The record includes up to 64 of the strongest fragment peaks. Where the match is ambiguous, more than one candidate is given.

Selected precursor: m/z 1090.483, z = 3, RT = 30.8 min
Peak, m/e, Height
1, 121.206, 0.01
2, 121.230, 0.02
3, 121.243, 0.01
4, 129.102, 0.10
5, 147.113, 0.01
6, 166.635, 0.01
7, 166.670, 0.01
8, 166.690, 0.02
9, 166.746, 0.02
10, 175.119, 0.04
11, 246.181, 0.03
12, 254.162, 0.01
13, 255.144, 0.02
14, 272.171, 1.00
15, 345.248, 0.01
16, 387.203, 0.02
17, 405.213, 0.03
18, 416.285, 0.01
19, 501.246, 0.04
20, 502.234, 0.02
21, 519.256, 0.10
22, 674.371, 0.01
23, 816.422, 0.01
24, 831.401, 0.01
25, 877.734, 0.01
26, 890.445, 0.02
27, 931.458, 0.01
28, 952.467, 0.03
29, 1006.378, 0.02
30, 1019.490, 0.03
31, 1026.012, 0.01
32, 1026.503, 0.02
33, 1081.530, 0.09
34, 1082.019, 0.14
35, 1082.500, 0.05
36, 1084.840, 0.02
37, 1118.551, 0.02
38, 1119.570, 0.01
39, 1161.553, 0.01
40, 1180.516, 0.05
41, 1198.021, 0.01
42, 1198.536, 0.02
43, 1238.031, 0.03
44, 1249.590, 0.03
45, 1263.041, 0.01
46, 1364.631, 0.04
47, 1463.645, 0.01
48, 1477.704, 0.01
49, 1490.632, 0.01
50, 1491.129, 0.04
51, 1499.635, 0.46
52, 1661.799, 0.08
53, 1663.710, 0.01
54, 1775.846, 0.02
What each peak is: {"y1": 175.119, "y2": 272.171, "y3": 387.203, "b19²⁺": 1198.021, "b24²⁺": 1499.635, "y2-H2O": 254.162, "y2-NH3": 255.144, "b24-H2O²⁺": 1490.632, "b24-NH3²⁺": 1491.129}
Potential peptides:
1. FNFDDNALYRHPEIMEMRDETEEDPR (tentative, 60%)
2. something else (tentative, 40%)
Measured neutral mass: 3268.427 Da

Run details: The sample was prepared from Akkermansia muciniphila ATCC BAA-835. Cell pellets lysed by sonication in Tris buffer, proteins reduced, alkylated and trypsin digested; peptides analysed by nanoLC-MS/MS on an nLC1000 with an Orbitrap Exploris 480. Sample conditions: strain: MucT (ATCC BAA-835); material: cells; medium: basal medium; treatment: vehicle control; time: 21 h. Enzymatic digestion was performed using trypsin. Recorded with HCD fragmentation (instrument: Orbitrap Exploris 480).